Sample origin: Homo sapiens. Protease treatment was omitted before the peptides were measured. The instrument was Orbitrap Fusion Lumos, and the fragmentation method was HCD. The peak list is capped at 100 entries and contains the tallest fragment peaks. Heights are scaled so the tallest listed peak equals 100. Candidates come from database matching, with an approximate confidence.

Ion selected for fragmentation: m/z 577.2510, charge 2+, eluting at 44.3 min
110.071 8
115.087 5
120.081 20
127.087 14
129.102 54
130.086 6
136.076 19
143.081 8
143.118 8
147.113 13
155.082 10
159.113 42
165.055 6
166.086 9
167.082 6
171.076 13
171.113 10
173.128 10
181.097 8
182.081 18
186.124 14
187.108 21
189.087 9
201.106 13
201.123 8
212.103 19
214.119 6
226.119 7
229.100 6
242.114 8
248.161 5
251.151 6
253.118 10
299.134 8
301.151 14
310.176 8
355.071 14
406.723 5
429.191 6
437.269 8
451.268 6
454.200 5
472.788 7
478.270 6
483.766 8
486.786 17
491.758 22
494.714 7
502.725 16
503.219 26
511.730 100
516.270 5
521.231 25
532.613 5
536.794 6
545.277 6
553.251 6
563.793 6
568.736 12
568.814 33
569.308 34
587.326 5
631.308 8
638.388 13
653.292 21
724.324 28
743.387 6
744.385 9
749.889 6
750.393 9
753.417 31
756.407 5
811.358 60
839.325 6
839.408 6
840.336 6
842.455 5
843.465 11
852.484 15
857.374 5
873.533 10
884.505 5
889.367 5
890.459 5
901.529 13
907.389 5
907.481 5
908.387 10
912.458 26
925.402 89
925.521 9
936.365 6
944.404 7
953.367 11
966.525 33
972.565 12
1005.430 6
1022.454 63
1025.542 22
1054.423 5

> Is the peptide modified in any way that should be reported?
No, none to report.

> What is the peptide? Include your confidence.
MPNSASRDEF 99%

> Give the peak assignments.
166.09 (y1+), 653.29 (y5+), 724.32 (y6+), 811.36 (y7+), 925.40 (y8+), 1022.45 (y9+), 511.73 (y9++), 229.10 (b2+), 494.71 (b9++), 907.39 (y8-H2O+), 454.20 (y8-H2O++), 1005.43 (y9-NH3+), 502.73 (y9-H2O++), 503.22 (y9-NH3++), 201.11 (a2+), 568.74 (prec-NH3++), 299.13 (internal-PNS), 120.08 (imm(F))

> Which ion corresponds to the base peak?
You are looking at y9++ at m/z 511.730, which corresponds to the last 9 residues (PNSASRDEF), charge 2+.

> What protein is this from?
Dedicator of cytokinesis protein 11 (DOCK11, Q5JSL3), residues 1193 to 1202.

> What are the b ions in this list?
b2 and b9.